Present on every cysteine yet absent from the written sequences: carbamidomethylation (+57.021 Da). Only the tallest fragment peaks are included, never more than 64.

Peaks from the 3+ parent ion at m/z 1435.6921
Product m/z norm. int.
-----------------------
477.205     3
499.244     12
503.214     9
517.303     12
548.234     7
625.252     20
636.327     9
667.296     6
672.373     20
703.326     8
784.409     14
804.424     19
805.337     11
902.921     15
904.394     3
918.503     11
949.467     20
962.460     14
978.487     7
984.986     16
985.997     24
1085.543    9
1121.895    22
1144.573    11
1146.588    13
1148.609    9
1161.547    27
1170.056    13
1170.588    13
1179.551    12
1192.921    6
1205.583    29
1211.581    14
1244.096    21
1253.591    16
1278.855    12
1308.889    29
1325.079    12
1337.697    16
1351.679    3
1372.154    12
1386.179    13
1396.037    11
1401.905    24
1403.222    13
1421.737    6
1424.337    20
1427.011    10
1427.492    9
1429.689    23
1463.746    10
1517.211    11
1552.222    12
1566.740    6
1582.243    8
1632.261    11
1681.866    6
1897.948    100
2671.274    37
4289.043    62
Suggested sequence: MQLTQSLDNLQQYADATSQSLAPYSEAFGTQLTDATAAVR (possible, 60%) or other (possible, 40%)
Fragment annotation: 517.303 (y5); 548.234 (internal PYSEA); 784.409 (b7-H2O); 804.424 (y8); 949.467 (y18(2+)); 984.986 (y19(2+)); 1144.573 (b10); 1421.737 (y14); 1429.689 (precursor-H2O(3+)); 1517.211 (y29(2+)); 1897.948 (y18); 2671.274 (y26)

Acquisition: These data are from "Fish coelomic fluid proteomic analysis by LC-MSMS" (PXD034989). The proteins had been digested by trypsin. Spectra from timsTOF Pro.